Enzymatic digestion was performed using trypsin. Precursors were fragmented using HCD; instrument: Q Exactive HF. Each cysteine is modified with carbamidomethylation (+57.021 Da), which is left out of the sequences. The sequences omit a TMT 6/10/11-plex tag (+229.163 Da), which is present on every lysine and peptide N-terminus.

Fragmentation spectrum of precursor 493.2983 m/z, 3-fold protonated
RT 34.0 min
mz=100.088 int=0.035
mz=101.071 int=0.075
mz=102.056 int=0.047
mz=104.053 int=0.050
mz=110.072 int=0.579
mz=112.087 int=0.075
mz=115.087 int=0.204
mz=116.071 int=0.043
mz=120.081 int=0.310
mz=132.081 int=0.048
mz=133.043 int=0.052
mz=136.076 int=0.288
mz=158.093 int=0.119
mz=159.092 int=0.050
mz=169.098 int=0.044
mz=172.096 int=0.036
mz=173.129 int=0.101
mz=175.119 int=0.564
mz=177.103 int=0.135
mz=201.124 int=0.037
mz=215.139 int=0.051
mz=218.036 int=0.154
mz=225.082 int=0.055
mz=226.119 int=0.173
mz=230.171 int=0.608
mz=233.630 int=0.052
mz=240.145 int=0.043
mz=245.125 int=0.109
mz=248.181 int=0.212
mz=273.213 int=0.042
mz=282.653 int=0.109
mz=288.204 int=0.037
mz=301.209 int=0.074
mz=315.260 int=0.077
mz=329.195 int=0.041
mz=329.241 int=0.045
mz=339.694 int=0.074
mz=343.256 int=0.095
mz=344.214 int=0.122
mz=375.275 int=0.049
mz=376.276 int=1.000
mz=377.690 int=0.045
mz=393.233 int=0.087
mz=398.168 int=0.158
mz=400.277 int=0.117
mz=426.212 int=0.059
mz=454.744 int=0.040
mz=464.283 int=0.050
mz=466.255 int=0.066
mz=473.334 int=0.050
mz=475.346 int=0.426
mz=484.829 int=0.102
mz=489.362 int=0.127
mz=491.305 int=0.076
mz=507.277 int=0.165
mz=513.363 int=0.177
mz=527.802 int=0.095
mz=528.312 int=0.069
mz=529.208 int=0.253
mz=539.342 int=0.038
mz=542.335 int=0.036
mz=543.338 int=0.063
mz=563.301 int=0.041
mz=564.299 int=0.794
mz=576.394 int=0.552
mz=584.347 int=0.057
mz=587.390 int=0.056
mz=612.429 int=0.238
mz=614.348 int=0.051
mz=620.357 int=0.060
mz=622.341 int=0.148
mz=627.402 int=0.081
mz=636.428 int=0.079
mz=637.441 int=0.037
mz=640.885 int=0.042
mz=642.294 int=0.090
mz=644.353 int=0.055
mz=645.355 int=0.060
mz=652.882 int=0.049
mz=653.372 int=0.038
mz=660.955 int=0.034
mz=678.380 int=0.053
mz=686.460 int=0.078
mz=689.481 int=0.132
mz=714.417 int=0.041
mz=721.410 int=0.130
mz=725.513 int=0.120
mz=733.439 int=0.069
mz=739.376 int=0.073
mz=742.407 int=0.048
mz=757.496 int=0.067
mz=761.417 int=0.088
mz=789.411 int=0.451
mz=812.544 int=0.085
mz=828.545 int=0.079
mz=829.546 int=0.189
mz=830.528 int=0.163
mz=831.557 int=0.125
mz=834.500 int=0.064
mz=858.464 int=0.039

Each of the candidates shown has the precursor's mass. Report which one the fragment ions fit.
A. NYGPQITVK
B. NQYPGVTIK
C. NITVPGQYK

Answer: A, NYGPQITVK. The number of matched b and y ions is 8 for A, 5 for B and 3 for C.

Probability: 0.99
Peak assignments: Q immonium 101.071, Y immonium 136.076, intact tag 230.171, b1 344.214, y1 376.276, y2 475.346, b2 507.277, b3 564.299, y3 576.394, y4 689.481, a5 761.417, b5 789.411
Likely also present: AVIVLSR (2+), giving y1 175.119, b2 400.277, b3 513.363, y5 587.390, b4 612.429, y6 686.460, b5 725.513, b6 812.544